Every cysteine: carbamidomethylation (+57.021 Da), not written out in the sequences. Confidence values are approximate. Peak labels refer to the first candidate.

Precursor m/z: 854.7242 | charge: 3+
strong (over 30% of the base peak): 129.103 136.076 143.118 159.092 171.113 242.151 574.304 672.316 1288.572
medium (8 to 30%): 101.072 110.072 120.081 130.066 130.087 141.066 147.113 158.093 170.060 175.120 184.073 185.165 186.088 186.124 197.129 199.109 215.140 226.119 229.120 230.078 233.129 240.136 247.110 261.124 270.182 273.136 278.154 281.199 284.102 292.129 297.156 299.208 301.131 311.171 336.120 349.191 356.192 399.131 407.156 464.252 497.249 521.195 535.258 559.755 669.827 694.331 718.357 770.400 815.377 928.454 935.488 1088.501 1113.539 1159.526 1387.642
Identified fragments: 110.072 imm H | 129.103 y1-H2O | 130.087 y1-NH3 | 136.076 imm Y | 143.118 a2 | 147.113 y1 | 158.093 internal AN-CO | 159.092 imm W | 171.113 b2 | 186.088 internal AN | 229.120 internal VE | 230.078 internal ND | 242.151 b3 | 261.124 y2-NH3 | 273.136 internal NW-CO | 278.154 y2 | 292.129 internal YGA | 301.131 internal NW | 336.120 internal DYG | 349.191 y3 | 356.192 b4 | 407.156 internal DYGA | 535.258 y5 | 672.316 y6 | 694.331 y12++ | 815.377 y7 | 928.454 y8 | 1088.501 y9 | 1159.526 y10 | 1288.572 y11 | 1387.642 y12
Sequences that fit:
  AVANWNDYGALVEACIE(me)HGEAMK 90%
Elemental formula: C111H168N30O36S2
Monoisotopic mass: 2561.1679 Da
Share of listed intensity explained: 64%
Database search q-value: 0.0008
Species: Neurospora crassa
Precursor neutral mass: 2561.151 Da
Order not fixed by the main ion series: A1-V2, W5-L11, G19-E20

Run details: Organism(s): Neurospora crassa. Sample conditions: strain: FGSC 2489; genotype: wild type; medium: Vogel's salts, pre-grown on 2% sucrose; treatment: cellobiose; dose: 0.5%; time: 2 minute. The enzyme used for digestion was trypsin. Source instrument: Q Exactive.